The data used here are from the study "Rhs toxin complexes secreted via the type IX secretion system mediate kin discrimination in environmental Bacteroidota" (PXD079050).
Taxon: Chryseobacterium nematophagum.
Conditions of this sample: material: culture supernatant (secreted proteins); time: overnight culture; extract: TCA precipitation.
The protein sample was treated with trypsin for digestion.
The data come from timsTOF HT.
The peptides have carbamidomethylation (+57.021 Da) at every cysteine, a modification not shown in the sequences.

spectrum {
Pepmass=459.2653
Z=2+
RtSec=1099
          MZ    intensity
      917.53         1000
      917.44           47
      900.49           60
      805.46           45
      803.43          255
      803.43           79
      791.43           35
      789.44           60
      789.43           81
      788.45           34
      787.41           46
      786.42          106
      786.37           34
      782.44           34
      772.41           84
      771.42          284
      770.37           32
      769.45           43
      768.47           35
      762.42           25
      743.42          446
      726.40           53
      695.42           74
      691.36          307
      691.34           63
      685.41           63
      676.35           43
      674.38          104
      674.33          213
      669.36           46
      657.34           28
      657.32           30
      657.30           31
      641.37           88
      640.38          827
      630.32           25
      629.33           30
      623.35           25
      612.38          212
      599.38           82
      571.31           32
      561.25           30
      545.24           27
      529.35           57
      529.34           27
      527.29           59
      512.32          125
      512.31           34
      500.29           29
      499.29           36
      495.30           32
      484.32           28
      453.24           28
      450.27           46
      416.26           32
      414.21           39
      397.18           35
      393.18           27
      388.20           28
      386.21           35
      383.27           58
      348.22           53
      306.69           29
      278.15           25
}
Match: LIREQMK
Posterior probability: 0.95
Lower-ranked matches: n/a
Molecular formula: C39H72N12O11S
Precursor mass error: -0.4 ppm
Intensity explained: 64%
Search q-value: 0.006
Observed mass: 916.516 Da
Order not fixed by the main ion series: none
Annotated peaks:
278.15,y(2)
691.36,y(5)
383.27,b(3)
512.32,b(4)
640.38,b(5)
771.42,b(6)
386.21,b(6)^2+
388.20,y(3)-H2O
674.33,y(5)-NH3
786.42,y(6)-H2O
787.41,y(6)-NH3
495.30,b(4)-NH3
623.35,b(5)-NH3
484.32,a(4)
612.38,a(5)
743.42,a(6)
450.27,parent-H2O^2+
917.53,parent
414.21,int. REQ
527.29,int. IREQ